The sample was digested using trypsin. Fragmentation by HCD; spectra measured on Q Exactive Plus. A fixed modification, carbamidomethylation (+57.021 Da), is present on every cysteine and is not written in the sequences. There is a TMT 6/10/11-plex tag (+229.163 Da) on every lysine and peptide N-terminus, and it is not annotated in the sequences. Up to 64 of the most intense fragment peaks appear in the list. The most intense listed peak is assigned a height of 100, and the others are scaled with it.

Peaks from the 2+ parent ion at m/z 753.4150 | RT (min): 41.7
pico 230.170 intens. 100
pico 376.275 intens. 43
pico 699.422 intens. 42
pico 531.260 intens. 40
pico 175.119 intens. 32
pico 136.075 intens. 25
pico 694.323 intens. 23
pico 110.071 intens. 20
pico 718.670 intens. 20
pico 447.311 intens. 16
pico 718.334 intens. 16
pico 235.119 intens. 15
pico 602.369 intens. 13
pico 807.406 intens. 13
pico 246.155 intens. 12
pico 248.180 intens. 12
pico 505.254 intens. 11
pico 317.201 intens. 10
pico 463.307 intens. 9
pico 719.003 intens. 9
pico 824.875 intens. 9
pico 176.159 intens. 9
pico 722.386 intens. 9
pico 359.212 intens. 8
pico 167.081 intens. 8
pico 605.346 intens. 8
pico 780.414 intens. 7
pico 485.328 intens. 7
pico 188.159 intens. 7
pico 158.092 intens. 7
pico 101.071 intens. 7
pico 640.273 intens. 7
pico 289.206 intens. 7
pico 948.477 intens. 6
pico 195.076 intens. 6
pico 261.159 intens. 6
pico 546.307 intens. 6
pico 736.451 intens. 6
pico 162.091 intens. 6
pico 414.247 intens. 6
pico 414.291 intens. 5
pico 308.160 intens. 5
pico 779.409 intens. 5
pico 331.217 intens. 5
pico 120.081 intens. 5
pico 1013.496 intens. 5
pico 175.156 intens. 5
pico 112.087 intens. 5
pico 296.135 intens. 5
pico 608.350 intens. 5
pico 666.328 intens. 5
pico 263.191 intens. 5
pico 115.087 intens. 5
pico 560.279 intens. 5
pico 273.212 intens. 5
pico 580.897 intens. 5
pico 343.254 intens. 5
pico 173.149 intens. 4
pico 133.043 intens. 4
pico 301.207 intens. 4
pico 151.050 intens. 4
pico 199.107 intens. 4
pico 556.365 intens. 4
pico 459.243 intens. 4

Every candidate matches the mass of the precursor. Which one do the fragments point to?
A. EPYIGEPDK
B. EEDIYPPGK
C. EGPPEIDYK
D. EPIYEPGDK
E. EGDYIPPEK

EGDYIPPEK, option E. A count of matched b and y ions gives 2 for A, 2 for B, 2 for C, 2 for D and 7 for E.

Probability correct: 0.98
What each peak is: imm Y (136.075); intact tag (230.170); a1 (331.217); b1 (359.212); y1 (376.275); b3 (531.260); y3 (602.369); a4 (666.328); b4 (694.323); y4 (699.422); a5 (779.409); b5 (807.406)